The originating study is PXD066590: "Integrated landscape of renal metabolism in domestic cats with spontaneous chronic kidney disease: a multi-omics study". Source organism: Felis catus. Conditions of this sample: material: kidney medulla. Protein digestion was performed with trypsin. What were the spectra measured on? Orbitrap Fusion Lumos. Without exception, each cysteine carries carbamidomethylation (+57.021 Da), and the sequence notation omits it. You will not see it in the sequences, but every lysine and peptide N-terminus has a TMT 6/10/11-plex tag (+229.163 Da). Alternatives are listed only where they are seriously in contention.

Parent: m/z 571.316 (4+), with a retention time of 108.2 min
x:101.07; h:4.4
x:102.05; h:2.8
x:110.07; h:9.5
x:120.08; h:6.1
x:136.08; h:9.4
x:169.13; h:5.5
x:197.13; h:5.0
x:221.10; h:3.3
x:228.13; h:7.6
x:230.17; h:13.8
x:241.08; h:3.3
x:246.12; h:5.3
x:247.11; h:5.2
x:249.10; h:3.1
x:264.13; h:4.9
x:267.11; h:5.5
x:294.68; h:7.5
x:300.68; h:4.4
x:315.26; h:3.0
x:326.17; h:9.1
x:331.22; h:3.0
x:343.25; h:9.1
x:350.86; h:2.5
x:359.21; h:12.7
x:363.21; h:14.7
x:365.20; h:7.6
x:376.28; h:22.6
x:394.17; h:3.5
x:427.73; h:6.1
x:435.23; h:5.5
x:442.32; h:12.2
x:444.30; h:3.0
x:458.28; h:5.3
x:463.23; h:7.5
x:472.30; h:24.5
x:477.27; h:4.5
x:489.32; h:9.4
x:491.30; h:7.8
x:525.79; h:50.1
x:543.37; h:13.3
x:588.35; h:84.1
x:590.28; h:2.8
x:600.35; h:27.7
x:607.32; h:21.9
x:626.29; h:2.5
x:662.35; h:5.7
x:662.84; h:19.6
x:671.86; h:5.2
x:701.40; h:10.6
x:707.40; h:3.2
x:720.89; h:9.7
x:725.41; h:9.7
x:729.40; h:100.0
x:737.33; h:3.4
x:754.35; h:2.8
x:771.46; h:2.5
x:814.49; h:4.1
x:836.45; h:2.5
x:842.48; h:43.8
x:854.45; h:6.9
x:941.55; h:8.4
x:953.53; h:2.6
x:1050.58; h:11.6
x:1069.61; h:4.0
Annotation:
y1: 376.28
y2: 491.30
y3: 588.35
y3++: 294.68
y4: 725.41
y4++: 363.21
y5: 854.45
y5++: 427.73
y6: 953.53
y6++: 477.27
y7: 1050.58
y7++: 525.79
y7+++: 350.86
y8++: 607.32
y10++: 720.89
b1: 359.21
b2: 472.30
b3: 600.35
b4: 729.40
b5: 842.48
b6: 941.55
b7: 1069.61
y4-H2O: 707.40
y5-H2O: 836.45
y9-H2O++: 662.35
y9-NH3++: 662.84
a1: 331.22
a2: 444.30
a4: 701.40
a5: 814.49
int PV-CO: 169.13
int PV: 197.13
int VQ: 228.13
int EH-H2O: 249.10
int EH: 267.11
int PVE: 326.17
int PVEH: 463.23
Imm-Q: 101.07
Imm-E: 102.05
Imm-H: 110.07
Imm-Y: 136.08
intact tag: 230.17
Assignment: ELQELVQYPVEHPDK (firm)
Molecular formula: C98[13C]8H166N22[15N]2O31 | Monoisotopic mass: 2281.2360 Da | Intensity explained: 84% | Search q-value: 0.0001 | Source protein: Transitional endoplasmic reticulum ATPase (VCP, A0ABI7XMA1) | Protein positions: 488-502 | Protein's organism: Felis catus | Residues whose order the peaks leave open: none